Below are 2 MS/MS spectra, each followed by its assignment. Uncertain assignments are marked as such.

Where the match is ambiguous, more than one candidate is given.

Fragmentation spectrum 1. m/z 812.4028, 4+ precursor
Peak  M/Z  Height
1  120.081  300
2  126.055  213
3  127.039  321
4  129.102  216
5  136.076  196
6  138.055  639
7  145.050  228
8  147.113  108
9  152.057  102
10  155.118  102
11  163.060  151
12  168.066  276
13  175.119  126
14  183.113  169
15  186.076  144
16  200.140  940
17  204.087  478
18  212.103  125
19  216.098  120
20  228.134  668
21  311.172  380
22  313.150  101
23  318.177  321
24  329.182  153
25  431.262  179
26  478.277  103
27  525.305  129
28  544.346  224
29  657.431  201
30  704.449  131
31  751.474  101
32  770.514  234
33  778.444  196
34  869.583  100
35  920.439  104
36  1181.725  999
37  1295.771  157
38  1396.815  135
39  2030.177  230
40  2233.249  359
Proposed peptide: unknown

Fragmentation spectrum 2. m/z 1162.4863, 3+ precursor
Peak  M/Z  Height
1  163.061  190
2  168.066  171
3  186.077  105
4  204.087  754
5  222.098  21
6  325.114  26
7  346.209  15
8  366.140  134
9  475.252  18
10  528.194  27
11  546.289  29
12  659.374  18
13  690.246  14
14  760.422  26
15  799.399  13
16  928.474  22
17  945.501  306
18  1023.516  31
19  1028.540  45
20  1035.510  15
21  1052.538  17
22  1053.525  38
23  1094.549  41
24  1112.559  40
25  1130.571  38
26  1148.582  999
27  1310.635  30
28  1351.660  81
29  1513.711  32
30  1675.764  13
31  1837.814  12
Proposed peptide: NATLAEQAK carrying about 2540 Da of N-glycan of unsettled composition
Assignment confidence: fairly confident
Assignments: y3+ (346.209), y4+ (475.252), y5+ (546.289), y6+ (659.374), y7+ (760.422), b8+ (799.399), HexNAc-2H2O (168.066), HexNAc-H2O (186.077), HexNAc (204.087), HexHexNAc (366.140), Hex2HexNAc (528.194), Y0+ (945.501), Y1+ (1148.582), Y2+ (1351.660), Y3+ (1513.711), Y4+ (1675.764), Y5+ (1837.814)

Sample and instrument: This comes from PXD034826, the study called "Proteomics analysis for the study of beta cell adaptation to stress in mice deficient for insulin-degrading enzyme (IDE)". The sample analysed here came from Mus musculus. Cleavage enzyme: trypsin. The instrument was timsTOF. The peak lists were processed by MaxQuant, which moves fragments of known charge to their 1+ m/z.